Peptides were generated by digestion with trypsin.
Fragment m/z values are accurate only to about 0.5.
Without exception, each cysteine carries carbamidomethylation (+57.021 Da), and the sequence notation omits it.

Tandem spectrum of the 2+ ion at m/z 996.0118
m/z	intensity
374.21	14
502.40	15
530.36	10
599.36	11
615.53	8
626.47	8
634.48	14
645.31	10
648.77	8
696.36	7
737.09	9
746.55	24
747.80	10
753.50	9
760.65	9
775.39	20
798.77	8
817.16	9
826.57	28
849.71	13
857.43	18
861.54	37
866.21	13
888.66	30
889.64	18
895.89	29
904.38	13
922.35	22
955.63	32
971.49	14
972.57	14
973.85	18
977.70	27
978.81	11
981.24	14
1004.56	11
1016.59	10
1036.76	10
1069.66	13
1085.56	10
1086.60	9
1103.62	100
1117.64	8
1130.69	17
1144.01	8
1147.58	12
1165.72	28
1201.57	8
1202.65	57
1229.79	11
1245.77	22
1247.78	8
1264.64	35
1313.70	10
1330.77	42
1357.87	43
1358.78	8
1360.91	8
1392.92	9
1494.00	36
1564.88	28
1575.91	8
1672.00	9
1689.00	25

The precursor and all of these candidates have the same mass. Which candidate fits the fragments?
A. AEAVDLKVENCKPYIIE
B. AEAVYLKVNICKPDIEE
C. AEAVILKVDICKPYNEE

AEAVDLKVENCKPYIIE (A). Ion matches (b and y): 18 for A, 5 for B and 2 for C.

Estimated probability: 99%
Fragment annotation:
374.21 → y3 +IIE
634.48 → y5 +PY
1036.76 → y8 +NCK
1165.72 → y9 +E
1264.64 → y10 +V
1392.92 → y11 +K
753.50 → y12^2 +L
599.36 → b6
826.57 → b8 +KV
955.63 → b9 +E
1069.66 → b10 +N
1229.79 → b11 +C
615.53 → b11^2
1357.87 → b12 +K
866.21 → b15^2 +PYI
1147.58 → y9-H2O
1247.78 → y10-NH3
798.77 → a8
1358.78 → b12 iso1